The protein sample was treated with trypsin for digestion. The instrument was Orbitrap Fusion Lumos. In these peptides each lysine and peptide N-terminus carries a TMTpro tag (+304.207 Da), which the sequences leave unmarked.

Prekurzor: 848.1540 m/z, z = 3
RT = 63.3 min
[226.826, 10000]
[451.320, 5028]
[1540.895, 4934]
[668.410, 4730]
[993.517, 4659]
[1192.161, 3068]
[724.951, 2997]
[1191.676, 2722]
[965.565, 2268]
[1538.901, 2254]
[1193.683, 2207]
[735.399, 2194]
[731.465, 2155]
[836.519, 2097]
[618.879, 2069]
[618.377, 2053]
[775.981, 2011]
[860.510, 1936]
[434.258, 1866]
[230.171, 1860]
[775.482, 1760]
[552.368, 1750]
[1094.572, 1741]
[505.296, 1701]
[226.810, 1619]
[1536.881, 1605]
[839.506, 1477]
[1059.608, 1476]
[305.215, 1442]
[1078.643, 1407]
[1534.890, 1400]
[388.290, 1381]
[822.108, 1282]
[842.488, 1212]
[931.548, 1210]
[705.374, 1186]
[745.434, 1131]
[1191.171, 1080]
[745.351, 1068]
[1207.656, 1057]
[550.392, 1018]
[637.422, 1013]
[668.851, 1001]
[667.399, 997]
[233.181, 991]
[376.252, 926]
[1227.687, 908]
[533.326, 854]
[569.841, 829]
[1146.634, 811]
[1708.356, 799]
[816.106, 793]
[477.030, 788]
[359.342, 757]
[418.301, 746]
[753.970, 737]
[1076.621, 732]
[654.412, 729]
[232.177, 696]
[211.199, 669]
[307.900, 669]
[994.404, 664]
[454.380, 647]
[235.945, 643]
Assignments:
451.320: y1
552.368: y2
667.399: y3
993.517: y6
1094.572: y7
1207.656: y8
418.301: b1
533.326: b2
705.374: b4
618.879: b6(2+)
668.410: b7(2+)
724.951: b8(2+)
775.482: b9(2+)
842.488: p-NH3(3+)
305.215: whole tag
775.981: b9(2+) M+1
Proposed sequence: IDGN(deam)KVVLTPNDDTK
Assignment confidence: 98%
Elemental formula: C93[13C]21H191N21[15N]6O36 | Error: -2.8 ppm | Cleavages seen: 10 of 14 | Precursor neutral mass: 2541.440 Da | Stretches of unproven order: G3-N4, K5-V6, P10-D12